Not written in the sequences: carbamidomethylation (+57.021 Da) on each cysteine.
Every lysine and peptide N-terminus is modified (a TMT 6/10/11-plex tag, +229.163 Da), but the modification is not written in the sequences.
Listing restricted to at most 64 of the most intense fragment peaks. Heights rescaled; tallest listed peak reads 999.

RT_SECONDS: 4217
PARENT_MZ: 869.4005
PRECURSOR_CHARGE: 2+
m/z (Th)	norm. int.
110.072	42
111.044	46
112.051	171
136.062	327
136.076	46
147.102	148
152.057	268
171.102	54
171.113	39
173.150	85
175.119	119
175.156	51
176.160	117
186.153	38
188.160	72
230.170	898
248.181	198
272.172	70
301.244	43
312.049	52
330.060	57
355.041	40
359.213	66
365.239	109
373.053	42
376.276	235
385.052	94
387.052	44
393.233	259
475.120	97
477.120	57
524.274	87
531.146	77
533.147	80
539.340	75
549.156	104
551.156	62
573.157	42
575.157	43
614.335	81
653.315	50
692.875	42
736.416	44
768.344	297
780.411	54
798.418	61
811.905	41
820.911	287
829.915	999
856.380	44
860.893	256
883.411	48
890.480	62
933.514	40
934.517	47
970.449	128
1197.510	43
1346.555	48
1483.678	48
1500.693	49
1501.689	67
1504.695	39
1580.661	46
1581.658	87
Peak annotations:
| m/z | ion |
|---|---|
| 376.28 | y1 +K |
| 539.34 | y2 +Y |
| 883.41 | y4 +TY(ph) |
| 970.45 | y5 +S |
| 393.23 | b1 +Y |
| 524.27 | b2 +M |
| 653.32 | b3 +E |
| 768.34 | b4 +D |
| 365.24 | a1 |
| 136.08 | immonium Y |
| 230.17 | whole tag |
Top candidate: YMEDSTY(ph)YK
Certainty: very likely, 95%
Formula: C70[13C]8H115N12[15N]2O26PS; Precursor error: +5.2 ppm; Bond coverage: 7 of 8; Species: Homo sapiens; Stretches of unproven order: T6-Y7

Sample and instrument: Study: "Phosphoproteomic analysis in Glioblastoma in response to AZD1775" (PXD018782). The analysed material came from Homo sapiens. Recorded for this sample: strain: patient-derived xenograft line GBM22; material: glioblastoma xenograft tumour tissue; health: glioblastoma; method: TMT6plex labelling. The proteins had been digested by trypsin. Peptides were fragmented with HCD.